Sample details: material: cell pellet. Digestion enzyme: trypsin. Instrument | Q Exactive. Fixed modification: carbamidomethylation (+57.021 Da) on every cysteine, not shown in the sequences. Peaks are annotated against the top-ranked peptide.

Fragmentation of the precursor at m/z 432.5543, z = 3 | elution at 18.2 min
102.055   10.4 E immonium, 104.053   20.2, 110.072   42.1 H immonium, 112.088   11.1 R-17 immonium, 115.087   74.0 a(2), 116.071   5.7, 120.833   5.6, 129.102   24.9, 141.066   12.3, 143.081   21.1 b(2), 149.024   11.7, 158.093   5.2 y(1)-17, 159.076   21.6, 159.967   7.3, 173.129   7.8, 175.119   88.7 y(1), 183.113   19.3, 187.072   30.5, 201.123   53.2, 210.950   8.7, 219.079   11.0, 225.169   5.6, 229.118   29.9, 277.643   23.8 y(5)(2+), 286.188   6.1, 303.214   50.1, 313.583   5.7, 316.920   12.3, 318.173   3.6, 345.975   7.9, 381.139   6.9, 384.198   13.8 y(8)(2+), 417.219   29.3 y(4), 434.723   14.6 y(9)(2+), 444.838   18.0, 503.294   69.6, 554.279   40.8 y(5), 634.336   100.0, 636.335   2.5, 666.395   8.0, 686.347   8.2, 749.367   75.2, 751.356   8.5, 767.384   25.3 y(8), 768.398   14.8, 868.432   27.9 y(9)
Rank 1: AAGEVTGGVHGANR
Match confidence: highly likely
Other candidates: none
Modifications: none | Precursor mass error: +2.5 ppm | Explained intensity: 39% | Bonds covered: 6 of 13 | Peptide ends: one end was not made by the enzyme